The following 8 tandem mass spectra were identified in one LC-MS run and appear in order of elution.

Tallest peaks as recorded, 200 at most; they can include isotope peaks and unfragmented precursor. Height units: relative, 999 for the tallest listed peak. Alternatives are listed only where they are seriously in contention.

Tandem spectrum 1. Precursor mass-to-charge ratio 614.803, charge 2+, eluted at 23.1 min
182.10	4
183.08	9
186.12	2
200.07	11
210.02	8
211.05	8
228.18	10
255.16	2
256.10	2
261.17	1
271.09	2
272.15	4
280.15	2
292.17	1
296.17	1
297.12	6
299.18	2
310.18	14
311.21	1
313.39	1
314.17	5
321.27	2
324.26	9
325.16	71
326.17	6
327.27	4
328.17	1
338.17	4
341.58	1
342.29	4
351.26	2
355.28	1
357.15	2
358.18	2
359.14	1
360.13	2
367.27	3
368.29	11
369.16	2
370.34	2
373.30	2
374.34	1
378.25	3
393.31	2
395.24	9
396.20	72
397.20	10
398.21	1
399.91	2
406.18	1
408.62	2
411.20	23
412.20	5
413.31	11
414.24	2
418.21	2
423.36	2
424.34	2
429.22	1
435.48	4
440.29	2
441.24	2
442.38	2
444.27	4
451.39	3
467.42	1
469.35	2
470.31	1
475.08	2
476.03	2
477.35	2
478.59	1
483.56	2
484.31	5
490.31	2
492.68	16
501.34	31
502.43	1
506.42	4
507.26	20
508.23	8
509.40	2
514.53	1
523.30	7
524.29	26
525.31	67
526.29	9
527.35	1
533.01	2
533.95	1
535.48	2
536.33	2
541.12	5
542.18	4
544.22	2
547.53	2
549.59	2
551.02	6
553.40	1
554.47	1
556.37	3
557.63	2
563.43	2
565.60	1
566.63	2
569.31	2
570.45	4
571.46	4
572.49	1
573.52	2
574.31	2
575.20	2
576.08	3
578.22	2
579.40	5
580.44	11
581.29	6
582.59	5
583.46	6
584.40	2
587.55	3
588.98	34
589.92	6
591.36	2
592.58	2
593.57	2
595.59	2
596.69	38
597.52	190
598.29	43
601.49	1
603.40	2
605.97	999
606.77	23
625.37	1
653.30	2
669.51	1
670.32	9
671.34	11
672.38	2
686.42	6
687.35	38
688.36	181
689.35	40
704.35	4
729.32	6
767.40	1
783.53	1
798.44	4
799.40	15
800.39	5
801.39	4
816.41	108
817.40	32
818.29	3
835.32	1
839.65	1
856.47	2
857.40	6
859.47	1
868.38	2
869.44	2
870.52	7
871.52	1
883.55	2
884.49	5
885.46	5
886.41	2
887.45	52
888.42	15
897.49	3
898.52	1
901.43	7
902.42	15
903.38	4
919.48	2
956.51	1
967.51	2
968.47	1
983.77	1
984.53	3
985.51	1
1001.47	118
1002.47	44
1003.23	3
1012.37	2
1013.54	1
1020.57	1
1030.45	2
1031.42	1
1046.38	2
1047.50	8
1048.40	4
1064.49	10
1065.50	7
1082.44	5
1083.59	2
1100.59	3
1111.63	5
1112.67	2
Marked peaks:
ion	m/z
y3 +TYK	411.20
y4 +N	525.31
y5 +Y	688.36
y6 +Q	816.41
y7 +A	887.45
y8 +N	1001.47
y8^2+	501.34
b3-17	325.16
b4-17	396.20
b5-17	524.29
b6-17	687.35
parent-18^2+	605.97
b4-17 isotope	397.20
y3 isotope	412.20
y4 isotope	526.29
y5 isotope	689.35
y6 isotope	817.40
y7 isotope	888.42
y8 isotope	1002.47
Ranked matches:
1. QVNAQYNTYK 99%

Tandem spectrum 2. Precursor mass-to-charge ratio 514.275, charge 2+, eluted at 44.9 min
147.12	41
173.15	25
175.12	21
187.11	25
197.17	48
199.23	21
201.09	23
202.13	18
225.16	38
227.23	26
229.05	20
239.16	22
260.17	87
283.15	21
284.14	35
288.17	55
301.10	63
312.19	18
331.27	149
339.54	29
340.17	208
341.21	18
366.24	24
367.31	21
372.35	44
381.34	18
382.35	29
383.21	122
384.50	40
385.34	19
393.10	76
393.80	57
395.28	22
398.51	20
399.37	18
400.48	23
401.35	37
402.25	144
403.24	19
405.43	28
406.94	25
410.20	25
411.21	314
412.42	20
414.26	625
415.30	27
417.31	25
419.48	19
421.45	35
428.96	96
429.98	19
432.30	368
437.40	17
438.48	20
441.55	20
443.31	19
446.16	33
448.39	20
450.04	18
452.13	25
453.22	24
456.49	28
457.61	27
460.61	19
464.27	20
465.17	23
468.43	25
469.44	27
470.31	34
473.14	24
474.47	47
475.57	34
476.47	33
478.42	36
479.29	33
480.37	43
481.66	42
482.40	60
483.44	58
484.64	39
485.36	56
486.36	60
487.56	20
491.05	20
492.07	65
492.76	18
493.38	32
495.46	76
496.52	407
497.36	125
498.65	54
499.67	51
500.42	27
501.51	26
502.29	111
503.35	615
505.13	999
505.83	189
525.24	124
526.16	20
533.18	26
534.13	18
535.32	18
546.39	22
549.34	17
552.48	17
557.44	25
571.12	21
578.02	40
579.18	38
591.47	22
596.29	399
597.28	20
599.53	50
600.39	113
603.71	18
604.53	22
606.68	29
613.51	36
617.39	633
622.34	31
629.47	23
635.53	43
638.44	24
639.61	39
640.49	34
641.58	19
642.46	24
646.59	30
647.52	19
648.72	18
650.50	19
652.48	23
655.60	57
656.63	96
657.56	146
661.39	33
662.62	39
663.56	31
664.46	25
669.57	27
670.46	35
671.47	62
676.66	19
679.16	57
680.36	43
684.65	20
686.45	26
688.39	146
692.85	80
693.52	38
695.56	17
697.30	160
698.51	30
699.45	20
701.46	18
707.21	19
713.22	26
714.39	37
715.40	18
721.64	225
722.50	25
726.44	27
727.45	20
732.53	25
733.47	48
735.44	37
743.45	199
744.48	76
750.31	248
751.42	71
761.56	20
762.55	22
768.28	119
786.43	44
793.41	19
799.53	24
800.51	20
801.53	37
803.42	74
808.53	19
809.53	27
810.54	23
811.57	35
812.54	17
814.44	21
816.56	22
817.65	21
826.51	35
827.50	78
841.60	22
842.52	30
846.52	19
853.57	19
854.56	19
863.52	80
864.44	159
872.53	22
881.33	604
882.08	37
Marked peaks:
ion	m/z
y1 +K	147.12
y2 +I	260.17
y3 +A	331.27
y4 +T	432.30
y5 +A	503.35
y6 +N	617.39
y7 +A	688.39
y8 +D	803.42
y8^2+	402.25
b2 +(-17.03)-QI	225.16
b3 +D	340.17
b4 +A	411.21
b5 +N	525.24
b6 +A	596.29
b7 +T	697.30
b8 +A	768.28
b9 +I	881.33
y4-18	414.26
y5-18	485.36
y6-17	600.39
b8-18	750.31
b9-17	864.44
a2	197.17
a4	383.21
parent-18^2+	505.13
b5 isotope	526.16
b6 isotope	597.28
Ranked matches:
1. (-17.03)-QIDANATAIK 99%

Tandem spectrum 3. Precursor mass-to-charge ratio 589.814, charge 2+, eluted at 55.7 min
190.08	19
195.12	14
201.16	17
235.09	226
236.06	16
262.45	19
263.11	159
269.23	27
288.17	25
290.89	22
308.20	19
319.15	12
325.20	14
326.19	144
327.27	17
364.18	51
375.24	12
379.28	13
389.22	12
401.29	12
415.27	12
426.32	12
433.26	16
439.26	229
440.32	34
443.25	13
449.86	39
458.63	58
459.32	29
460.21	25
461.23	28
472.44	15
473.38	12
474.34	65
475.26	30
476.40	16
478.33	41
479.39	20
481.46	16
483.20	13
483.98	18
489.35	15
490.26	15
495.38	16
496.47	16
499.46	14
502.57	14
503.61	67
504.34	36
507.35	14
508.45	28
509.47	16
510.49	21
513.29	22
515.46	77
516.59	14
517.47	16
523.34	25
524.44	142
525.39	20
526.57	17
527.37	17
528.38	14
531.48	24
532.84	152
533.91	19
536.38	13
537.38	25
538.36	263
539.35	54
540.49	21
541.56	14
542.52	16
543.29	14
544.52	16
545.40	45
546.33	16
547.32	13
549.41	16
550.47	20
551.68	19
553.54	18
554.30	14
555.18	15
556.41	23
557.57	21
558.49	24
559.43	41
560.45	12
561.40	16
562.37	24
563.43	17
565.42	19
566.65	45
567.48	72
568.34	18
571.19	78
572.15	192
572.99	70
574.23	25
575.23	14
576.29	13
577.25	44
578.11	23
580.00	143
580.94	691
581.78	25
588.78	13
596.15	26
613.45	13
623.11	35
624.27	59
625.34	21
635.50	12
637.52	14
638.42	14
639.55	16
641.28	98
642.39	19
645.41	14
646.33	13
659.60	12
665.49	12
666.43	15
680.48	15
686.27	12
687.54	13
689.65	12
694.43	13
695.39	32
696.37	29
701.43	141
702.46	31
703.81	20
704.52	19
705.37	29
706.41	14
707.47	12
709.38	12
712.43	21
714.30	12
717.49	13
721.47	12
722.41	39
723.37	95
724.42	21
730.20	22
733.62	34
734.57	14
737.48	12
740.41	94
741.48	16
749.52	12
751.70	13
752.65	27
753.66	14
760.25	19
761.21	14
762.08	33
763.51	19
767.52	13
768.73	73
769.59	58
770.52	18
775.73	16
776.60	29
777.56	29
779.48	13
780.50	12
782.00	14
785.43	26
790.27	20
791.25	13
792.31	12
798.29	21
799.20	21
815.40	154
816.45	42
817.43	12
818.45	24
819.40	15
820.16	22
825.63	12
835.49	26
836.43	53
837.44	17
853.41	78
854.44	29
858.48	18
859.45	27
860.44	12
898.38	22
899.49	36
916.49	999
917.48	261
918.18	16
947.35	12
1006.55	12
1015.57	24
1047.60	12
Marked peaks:
ion	m/z
y2 +HL	269.23
y3 +G	326.19
y4 +L	439.26
y5 +V	538.36
y6 +Y	701.43
y7 +N	815.40
y8 +T	916.49
y9 +V	1015.57
b2 +YV	263.11
b3 +T	364.18
b5 +NY	641.28
b6 +V	740.41
b7 +L	853.41
b9^2+ +GH	524.44
y8-17	899.49
b4-17	461.23
b5-17	624.27
b6-18	722.41
b6-17	723.37
b7-18	835.49
b7-17	836.43
a2	235.09
parent-18^2+	580.94
y4 isotope	440.32
y5 isotope	539.35
b5-17 isotope	625.34
b5 isotope	642.39
y6 isotope	702.46
b6-17 isotope	724.42
b6 isotope	741.48
y7 isotope	816.45
b7-17 isotope	837.44
b7 isotope	854.44
y8 isotope	917.48
Ranked matches:
1. YVTNYVLGHL 99%

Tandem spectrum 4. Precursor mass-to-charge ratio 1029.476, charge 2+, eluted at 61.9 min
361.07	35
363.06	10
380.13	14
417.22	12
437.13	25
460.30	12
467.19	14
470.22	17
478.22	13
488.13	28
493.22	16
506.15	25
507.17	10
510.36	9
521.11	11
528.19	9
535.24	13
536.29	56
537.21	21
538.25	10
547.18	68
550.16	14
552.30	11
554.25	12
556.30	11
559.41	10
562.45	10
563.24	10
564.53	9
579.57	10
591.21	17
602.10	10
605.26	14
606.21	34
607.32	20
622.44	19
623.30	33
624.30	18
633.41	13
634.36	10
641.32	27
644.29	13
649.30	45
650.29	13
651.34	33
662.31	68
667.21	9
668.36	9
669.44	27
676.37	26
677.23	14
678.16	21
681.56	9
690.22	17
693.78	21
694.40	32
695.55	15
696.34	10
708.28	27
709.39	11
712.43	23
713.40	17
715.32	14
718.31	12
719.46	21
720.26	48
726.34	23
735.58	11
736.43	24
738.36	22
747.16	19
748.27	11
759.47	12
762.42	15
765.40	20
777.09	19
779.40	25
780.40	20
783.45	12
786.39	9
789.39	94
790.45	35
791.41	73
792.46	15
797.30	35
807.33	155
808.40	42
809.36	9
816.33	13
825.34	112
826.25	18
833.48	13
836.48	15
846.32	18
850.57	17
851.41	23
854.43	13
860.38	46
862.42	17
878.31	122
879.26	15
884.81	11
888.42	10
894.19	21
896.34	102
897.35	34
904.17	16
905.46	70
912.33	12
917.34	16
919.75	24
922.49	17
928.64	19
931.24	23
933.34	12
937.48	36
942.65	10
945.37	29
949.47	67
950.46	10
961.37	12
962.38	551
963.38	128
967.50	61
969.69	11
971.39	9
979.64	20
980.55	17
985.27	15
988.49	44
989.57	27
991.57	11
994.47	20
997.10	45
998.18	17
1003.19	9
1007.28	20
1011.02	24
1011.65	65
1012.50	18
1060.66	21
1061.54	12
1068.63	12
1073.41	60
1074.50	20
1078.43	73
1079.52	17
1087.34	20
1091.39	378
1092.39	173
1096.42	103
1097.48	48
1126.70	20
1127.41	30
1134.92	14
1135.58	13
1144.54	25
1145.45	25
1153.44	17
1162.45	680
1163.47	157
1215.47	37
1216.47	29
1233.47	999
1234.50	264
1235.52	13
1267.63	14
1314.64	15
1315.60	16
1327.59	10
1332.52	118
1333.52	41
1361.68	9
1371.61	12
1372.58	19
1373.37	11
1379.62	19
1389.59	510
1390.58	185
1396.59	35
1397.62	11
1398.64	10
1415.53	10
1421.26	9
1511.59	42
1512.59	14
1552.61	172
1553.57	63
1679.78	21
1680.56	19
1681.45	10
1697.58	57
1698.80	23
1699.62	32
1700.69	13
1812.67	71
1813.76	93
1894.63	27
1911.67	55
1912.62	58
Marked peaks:
ion	m/z
y3 +DVK	361.07
y4 +W	547.18
y5 +D	662.31
y6 +E	791.41
y7 +N	905.46
y8 +G	962.38
y9 +E	1091.39
y10 +A	1162.45
y11 +A	1233.47
y12 +V	1332.52
y13 +G	1389.59
y14 +Y	1552.61
y15 +F	1699.62
y17^2+ +SS	937.48
b5	506.15
b7 +YG	726.34
b8 +V	825.34
b9 +A	896.34
b10 +A	967.50
b11 +E	1096.42
b14 +GNE	1396.59
b15 +D	1511.59
b16 +W	1697.58
b17 +D	1812.67
b18 +V	1911.67
y8-17	945.37
y9-18	1073.41
y10-17	1145.45
y11-18	1215.47
b5-18	488.13
b6-18	651.34
b7-18	708.28
b8-18	807.33
b9-18	878.31
b10-18	949.47
b11-18	1078.43
a6	641.32
a8	797.30
b5 isotope	507.17
b7-18 isotope	709.39
y6 isotope	792.46
b8-18 isotope	808.40
b8 isotope	826.25
b9-18 isotope	879.26
b9 isotope	897.35
b10-18 isotope	950.46
y8 isotope	963.38
y9-18 isotope	1074.50
b11-18 isotope	1079.52
y9 isotope	1092.39
b11 isotope	1097.48
y10 isotope	1163.47
y11 isotope	1234.50
y12 isotope	1333.52
y13 isotope	1390.58
b14 isotope	1397.62
b15 isotope	1512.59
y14 isotope	1553.57
y15 isotope	1700.69
b17 isotope	1813.76
b18 isotope	1912.62
Ranked matches:
1. LASSFYGVAAEGNEDWDVK 99%

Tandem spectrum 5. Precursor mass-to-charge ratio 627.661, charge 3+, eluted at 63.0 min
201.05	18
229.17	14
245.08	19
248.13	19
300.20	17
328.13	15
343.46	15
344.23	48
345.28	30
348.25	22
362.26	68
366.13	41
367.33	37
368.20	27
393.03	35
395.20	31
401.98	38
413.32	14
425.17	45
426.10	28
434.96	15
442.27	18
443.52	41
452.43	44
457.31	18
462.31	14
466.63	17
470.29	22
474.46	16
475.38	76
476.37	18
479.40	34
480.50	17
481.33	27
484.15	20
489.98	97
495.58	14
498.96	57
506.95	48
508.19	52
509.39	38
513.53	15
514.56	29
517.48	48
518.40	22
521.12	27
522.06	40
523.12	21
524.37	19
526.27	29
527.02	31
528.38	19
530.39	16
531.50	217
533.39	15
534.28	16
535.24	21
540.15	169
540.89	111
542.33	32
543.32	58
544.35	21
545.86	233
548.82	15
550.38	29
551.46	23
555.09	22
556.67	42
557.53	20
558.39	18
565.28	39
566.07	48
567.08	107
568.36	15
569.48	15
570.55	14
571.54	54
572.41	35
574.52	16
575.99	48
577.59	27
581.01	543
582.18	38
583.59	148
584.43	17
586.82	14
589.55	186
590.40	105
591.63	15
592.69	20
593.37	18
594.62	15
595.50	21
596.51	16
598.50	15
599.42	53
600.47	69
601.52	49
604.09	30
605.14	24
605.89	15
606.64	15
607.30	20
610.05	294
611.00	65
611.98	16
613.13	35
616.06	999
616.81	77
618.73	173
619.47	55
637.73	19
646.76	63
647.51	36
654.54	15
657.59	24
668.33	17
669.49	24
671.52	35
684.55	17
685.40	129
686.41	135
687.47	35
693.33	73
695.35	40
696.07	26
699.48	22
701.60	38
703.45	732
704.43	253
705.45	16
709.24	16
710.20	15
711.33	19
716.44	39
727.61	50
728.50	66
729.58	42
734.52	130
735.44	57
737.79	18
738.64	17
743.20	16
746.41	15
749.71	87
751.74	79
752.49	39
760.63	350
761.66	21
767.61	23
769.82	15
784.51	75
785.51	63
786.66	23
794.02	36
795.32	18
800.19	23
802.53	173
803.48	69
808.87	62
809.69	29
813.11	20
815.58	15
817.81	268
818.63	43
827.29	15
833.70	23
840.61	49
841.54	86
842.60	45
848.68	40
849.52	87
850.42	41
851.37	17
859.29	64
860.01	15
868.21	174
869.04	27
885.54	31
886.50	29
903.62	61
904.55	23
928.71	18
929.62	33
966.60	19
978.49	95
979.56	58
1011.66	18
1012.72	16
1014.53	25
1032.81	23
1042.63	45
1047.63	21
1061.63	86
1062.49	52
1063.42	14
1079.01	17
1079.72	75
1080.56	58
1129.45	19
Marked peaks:
ion	m/z
y3 +NTK	362.26
y4 +L	475.38
y6 +NN	703.45
y7 +V	802.53
y8 +T	903.62
b4	479.40
b5 +A	550.38
b7 +AL	734.52
b8 +D	849.52
b9 +E	978.49
b9^2+	489.98
b10^2+ +T	540.15
b14^2+	760.63
b15^2+ +N	817.81
b16^2+ +T	868.21
y6-18	685.40
y6-17	686.41
y14-18^2+	749.71
b10-18	1061.63
b10-18^2+	531.50
b11-18^2+	581.01
y5 or y16^3+	589.55
y4 isotope	476.37
y6-17 isotope	687.47
y6 isotope	704.43
b7 isotope	735.44
y7 isotope	803.48
b8 isotope	850.42
y8 isotope	904.55
b9 isotope	979.56
b10-18 isotope	1062.49
Ranked matches:
1. DIHIAALDETVNNLNTK 99%

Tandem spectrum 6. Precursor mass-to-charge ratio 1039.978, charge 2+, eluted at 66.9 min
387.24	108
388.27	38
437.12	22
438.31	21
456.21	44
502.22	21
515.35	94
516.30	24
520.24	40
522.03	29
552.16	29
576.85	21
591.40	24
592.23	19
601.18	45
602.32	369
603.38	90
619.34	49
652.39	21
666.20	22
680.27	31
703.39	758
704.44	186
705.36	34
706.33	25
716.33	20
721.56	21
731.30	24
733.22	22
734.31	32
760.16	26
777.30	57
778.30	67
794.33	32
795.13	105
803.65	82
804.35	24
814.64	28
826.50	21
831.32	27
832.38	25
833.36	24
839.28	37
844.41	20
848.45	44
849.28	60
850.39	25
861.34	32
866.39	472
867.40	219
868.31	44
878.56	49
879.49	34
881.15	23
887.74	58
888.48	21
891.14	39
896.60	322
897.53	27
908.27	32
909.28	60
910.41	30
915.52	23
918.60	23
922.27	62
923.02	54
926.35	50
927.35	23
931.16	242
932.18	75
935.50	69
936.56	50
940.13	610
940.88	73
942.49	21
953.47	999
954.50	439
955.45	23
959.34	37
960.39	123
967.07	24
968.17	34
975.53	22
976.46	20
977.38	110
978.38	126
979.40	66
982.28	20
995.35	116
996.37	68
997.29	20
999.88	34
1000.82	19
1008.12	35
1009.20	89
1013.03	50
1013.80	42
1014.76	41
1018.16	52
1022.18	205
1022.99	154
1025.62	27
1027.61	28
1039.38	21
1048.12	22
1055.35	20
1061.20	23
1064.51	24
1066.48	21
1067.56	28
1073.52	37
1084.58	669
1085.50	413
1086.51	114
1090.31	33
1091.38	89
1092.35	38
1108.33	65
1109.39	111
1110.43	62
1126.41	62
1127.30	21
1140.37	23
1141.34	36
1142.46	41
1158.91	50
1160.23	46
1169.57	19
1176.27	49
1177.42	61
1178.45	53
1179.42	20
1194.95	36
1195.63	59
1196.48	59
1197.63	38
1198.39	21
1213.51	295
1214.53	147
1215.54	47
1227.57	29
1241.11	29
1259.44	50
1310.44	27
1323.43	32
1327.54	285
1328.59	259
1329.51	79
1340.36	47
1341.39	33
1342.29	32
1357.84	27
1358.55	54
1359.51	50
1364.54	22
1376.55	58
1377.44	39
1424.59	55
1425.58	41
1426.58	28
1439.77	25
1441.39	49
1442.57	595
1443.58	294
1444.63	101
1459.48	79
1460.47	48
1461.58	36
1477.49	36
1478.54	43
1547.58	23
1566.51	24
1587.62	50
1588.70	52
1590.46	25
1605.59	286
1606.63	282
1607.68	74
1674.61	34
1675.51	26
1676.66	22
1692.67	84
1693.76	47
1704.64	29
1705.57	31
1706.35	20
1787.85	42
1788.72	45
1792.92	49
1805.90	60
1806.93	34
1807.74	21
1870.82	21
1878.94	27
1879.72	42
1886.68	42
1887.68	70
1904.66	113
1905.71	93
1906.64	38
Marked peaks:
ion	m/z
y3 +LVR	387.24
y4 +Q	515.35
y5 +S	602.32
y6 +T	703.39
y7 +Y	866.39
y8 +S	953.47
y9 +M	1084.58
y10 +E	1213.51
y11 +N	1327.54
y12 +D	1442.57
y13 +Y	1605.59
y13^2+	803.65
y15^2+ +AW(+15.99)	940.13
b8	995.35
b9 +M	1126.41
b11 +SY	1376.55
b12 +T	1477.49
b14 +SQ	1692.67
b16 +LV	1904.66
y9-18	1066.48
y12-18	1424.59
y13-18	1587.62
b4-18	456.21
b5-18	619.34
b6-18	734.31
b7-17	849.28
b8-18	977.38
b8-17	978.38
b9-17	1109.39
b11-18	1358.55
b13-17	1547.58
b14-18	1674.61
y3 isotope	388.27
y4 isotope	516.30
y5 isotope	603.38
y6 isotope	704.44
b7-17 isotope	850.39
y7 isotope	867.40
y8 isotope	954.50
b8-17 isotope	979.40
b8 isotope	996.37
y9 isotope	1085.50
b9-17 isotope	1110.43
b9 isotope	1127.30
y10 isotope	1214.53
y11 isotope	1328.59
b11 isotope	1377.44
y12 isotope	1443.58
y13 isotope	1606.63
b14-18 isotope	1675.51
b14 isotope	1693.76
b16 isotope	1905.71
Ranked matches:
1. TVAW(+15.99)YDNEMSYTSQLVR 99%

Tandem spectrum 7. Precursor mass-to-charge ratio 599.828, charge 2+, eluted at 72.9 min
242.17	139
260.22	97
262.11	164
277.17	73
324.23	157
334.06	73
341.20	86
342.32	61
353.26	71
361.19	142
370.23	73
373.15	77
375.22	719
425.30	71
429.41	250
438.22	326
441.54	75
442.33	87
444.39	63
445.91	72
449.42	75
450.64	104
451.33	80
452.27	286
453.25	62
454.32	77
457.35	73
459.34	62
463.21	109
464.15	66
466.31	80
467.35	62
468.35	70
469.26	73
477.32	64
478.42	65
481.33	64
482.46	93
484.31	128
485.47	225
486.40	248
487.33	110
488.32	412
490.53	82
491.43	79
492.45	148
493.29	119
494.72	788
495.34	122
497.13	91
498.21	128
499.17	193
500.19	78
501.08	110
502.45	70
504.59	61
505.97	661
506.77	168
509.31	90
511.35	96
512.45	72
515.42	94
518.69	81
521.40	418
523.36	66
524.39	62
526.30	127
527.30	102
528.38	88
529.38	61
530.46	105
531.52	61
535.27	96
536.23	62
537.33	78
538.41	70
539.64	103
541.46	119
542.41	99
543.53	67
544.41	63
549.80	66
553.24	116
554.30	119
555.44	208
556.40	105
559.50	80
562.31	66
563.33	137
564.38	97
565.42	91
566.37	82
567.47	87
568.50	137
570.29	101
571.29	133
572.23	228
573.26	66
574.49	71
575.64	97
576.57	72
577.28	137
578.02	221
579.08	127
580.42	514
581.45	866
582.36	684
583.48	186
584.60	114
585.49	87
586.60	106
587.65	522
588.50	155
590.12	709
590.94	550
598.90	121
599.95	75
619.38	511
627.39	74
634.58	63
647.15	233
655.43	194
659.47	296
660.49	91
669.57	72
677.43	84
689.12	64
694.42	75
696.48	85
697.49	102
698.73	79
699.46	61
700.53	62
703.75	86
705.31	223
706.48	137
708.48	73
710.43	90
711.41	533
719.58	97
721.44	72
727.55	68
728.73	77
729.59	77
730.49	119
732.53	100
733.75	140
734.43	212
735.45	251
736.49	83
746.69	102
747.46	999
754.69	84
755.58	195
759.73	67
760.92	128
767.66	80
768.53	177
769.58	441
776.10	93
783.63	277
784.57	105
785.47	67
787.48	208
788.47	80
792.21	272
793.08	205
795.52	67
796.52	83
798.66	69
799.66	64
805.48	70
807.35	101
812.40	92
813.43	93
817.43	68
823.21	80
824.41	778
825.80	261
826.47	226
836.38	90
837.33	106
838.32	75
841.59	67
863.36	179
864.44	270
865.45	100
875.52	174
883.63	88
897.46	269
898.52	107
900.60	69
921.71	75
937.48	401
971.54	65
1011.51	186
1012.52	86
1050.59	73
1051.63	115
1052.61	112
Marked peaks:
ion	m/z
y2 +DK	262.11
y3 +L	375.22
y4 +I	488.32
y5 +M	619.38
y6 +Q	747.46
y7 +Q	875.52
y7^2+	438.22
y8^2+ +L	494.72
b3 +(-17.03)-QVL	324.23
b4 +Q	452.27
b5 +Q	580.42
b6 +M	711.41
b7 +I	824.41
b8 +L	937.48
y8-17	971.54
b5-18	562.31
b5-17	563.33
b6-17	694.42
b4 isotope	453.25
Ranked matches:
1. (-17.03)-QVLQQMILDK 99%

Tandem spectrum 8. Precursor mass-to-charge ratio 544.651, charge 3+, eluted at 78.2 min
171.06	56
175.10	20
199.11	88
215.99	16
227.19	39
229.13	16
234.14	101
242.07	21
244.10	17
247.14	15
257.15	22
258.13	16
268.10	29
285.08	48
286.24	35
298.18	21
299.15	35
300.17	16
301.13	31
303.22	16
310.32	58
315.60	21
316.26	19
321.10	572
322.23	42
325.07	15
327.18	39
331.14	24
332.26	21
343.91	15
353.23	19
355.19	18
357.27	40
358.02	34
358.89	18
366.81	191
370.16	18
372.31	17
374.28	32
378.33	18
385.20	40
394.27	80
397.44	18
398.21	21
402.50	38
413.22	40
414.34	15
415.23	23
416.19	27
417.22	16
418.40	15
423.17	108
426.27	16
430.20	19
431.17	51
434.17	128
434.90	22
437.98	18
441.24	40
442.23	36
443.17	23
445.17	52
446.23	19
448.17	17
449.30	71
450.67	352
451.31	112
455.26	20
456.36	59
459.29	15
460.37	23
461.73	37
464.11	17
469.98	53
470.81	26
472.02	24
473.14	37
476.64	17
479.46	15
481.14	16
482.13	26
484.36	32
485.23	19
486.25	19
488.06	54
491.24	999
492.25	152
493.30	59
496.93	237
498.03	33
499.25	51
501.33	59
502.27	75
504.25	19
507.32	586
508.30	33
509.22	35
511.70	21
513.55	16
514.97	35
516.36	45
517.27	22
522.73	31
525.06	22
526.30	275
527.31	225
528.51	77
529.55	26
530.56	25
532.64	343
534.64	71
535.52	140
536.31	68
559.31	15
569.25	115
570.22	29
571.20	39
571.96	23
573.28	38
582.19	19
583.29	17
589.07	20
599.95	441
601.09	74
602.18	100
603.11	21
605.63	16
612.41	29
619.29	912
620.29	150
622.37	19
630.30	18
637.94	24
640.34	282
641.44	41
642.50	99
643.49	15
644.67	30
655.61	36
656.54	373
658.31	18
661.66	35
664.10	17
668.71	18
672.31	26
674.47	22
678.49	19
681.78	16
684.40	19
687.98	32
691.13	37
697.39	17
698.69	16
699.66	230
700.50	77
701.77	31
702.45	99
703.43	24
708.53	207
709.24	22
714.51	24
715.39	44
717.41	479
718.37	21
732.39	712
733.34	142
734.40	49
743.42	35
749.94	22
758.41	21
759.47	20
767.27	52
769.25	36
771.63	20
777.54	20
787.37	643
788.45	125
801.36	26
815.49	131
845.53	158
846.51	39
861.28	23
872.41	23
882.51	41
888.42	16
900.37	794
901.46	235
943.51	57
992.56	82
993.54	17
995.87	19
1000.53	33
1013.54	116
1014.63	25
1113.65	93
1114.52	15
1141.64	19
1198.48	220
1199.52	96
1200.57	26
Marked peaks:
ion	m/z
y2 +SK	234.14
y3 +S	321.10
y4 +L	434.17
y5 +G	491.24
y6 +Q	619.29
y7 +I	732.39
y7^2+	366.81
y8 +L	845.53
y8^2+	423.17
y9 +F	992.56
y9^2+	496.93
y10^2+ +A	532.64
y14^2+	717.41
b2 +VV	199.11
b4 +GA	327.18
b6 +EI	569.25
b7 +A	640.34
b8 +F	787.37
b9 +L	900.37
b9^2+	450.67
b10 +I	1013.54
b10^2+	507.32
b12^2+ +QG	599.95
b13^2+ +L	656.54
y4-18	416.19
y6-17	602.18
y14-18^2+	708.53
a2	171.06
y5 isotope	492.25
b6 isotope	570.22
y6-17 isotope	603.11
y6 isotope	620.29
b7 isotope	641.44
y7 isotope	733.34
b8 isotope	788.45
y8 isotope	846.51
b9 isotope	901.46
y9 isotope	993.54
b10 isotope	1014.63
Ranked matches:
1. VVGAEIAFLIQGLSSK 99%

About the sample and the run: enzyme=trypsin. The measurements used LTQ Orbitrap Velos as the mass spectrometer and CID for fragmentation. Fragment m/z values are accurate only to about 0.5.